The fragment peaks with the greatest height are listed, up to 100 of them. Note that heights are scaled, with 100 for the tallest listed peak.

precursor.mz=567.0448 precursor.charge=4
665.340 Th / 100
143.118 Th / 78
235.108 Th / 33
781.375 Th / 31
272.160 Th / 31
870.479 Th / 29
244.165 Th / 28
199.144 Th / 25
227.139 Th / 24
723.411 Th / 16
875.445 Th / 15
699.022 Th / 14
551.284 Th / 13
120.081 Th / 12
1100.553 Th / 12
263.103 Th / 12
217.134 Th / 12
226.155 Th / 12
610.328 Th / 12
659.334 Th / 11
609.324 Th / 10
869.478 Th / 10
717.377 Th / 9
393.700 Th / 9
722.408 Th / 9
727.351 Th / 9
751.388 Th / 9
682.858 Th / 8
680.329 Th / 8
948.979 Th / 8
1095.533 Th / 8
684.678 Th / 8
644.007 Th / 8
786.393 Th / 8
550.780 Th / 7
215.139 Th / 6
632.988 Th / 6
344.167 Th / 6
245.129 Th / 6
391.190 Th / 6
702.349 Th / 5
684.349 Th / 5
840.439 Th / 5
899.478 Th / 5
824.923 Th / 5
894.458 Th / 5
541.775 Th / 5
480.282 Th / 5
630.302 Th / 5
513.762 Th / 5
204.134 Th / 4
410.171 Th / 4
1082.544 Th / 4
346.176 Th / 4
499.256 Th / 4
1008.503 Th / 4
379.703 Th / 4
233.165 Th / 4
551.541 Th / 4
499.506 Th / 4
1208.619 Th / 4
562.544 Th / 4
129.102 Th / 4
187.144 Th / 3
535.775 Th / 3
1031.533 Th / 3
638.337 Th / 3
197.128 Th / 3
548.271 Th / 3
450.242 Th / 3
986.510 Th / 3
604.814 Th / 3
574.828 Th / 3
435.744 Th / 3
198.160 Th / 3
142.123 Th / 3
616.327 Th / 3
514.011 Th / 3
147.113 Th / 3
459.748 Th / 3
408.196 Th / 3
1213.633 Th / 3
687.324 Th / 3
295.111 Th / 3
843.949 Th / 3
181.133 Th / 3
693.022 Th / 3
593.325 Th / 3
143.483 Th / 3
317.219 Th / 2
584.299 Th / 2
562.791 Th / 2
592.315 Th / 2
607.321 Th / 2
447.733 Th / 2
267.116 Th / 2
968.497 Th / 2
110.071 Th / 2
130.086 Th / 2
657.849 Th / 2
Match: (+57.02)-ITPFTFHGVISNITEM(+15.99)KEK
Certainty: likely
Alternatives: none
Peak labels: 110.071 imm(H) | 120.081 imm(F) | 129.102 y1-H2O | 130.086 y1-NH3 | 143.118 a1 | 147.113 y1 | 187.144 int. IT-CO | 197.128 int. IT-H2O | 215.139 int. IT | 217.134 int. PF-CO | 244.165 a2 | 245.129 int. PF | 272.160 b2 | 346.176 int. TPF | 391.190 y6^2 | 447.733 y7^2 | 499.256 y17^4 | 499.506 y17^4+i | 548.271 y9^2 | 551.284 y4 | 562.544 precursor-H2O^4 | 562.791 precursor-NH3^4 | 604.814 y10^2 | 616.327 y5-CH4SO | 630.302 int. PFTFH | 632.988 y16^3 | 665.340 y17^3 | 680.329 y5 | 682.858 y12^2 | 687.324 int. PFTFHG | 699.022 y18^3 | 717.377 y6-CH4SO | 751.388 y13^2 | 781.375 y6 | 824.923 y14^2 | 875.445 y15^2 | 894.458 y7 | 948.979 y16^2 | 986.510 b17-H2O^2 | 1008.503 y8 | 1031.533 y9-CH4SO | 1095.533 y9 | 1208.619 y10

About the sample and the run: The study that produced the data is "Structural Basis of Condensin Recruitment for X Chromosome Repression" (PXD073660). The biological source of the sample is Caenorhabditis elegans. Digested with trypsin. The mass spectrometer used for acquisition was Orbitrap Ascend.